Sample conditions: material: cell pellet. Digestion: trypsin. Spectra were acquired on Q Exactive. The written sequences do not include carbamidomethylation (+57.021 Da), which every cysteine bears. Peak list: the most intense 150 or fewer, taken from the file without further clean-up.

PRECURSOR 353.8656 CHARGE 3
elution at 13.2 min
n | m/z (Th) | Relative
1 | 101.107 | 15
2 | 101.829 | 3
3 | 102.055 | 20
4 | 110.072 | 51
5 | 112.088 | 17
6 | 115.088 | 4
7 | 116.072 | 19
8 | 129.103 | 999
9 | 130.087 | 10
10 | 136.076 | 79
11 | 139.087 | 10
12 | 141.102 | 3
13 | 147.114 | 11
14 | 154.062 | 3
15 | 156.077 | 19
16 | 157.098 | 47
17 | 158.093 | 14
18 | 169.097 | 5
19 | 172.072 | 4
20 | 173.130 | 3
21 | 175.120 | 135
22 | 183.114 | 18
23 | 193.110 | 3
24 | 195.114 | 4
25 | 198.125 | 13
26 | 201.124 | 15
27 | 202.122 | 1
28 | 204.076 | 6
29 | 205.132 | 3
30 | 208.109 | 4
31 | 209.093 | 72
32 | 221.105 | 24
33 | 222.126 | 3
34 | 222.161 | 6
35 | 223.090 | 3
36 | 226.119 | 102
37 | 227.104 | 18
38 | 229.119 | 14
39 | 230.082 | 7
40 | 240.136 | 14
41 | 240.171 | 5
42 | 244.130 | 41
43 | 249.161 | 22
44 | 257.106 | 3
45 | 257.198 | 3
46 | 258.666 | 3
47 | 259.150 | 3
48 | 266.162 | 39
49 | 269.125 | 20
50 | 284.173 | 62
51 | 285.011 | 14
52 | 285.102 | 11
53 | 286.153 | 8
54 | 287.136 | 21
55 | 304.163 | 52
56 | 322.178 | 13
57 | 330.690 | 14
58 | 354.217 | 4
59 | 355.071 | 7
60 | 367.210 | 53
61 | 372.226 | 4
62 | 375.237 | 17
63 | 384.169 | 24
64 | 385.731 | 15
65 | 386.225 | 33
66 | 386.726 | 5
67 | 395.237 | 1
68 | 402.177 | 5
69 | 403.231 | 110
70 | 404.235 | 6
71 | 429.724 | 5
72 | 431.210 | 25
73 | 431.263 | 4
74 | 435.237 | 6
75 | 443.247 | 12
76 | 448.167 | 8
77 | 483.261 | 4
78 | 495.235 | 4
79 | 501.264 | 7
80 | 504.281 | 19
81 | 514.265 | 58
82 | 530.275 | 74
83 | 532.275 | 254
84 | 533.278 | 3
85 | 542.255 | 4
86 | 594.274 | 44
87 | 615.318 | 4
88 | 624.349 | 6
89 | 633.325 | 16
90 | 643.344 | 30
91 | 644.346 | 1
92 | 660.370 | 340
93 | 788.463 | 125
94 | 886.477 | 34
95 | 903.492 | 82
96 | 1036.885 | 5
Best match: GVDKKEVER (99%)
Modified residues: none
Theoretical neutral mass: 1058.5720 Da
Error: +2.8 ppm
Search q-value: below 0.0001
Residues whose order the peaks leave open: G1-V2
Fragment annotation: K immonium = 101.11; E immonium = 102.06; R-NH3 immonium = 112.09; a2 = 129.10; b2-H2O = 139.09; b2 = 157.10; y1-NH3 = 158.09; y1 = 175.12; internal-EV-CO = 201.12; y3^2 = 202.12; internal-EV = 229.12; a3 = 244.13; internal-KK = 257.20; y2-H2O = 286.15; y2-NH3 = 287.14; y2 = 304.16; y5-NH3^2 = 322.18; y5^2 = 330.69; internal-DKK = 372.23; y6-H2O^2 = 385.73; y6-NH3^2 = 386.23; y6-NH3^2 M+1 = 386.73; y3 = 403.23; y3 M+1 = 404.24; y7-H2O^2 = 443.25; y4-H2O = 514.27; y4 = 532.28; y4 M+1 = 533.28; y5-NH3 = 643.34; y5-NH3 M+1 = 644.35; y5 = 660.37; y6 = 788.46; y7 = 903.49